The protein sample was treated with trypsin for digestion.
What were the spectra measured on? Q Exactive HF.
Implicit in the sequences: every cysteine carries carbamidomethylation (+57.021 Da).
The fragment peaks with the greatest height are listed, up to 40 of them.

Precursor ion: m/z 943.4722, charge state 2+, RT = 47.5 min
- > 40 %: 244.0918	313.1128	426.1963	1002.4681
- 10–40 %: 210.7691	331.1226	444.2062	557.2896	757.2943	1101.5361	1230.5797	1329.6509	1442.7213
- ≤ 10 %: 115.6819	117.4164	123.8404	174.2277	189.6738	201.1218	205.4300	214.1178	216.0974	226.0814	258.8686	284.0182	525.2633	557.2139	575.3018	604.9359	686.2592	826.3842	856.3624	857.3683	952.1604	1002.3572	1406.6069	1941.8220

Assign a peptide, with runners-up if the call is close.
NESIIVEVPSNEEEAVK
P(correct): 0.99

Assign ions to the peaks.
201.1218 -> internal SI, 216.0974 -> a2, 226.0814 -> b2-H2O, 244.0918 -> b2, 313.1128 -> b3-H2O, 331.1226 -> b3, 426.1963 -> b4-H2O, 444.2062 -> b4, 557.2139 -> internal PSNEE, 557.2896 -> b5, 575.3018 -> y5, 686.2592 -> internal PSNEEE, 1002.4681 -> y9, 1101.5361 -> y10, 1230.5797 -> y11, 1329.6509 -> y12, 1442.7213 -> y13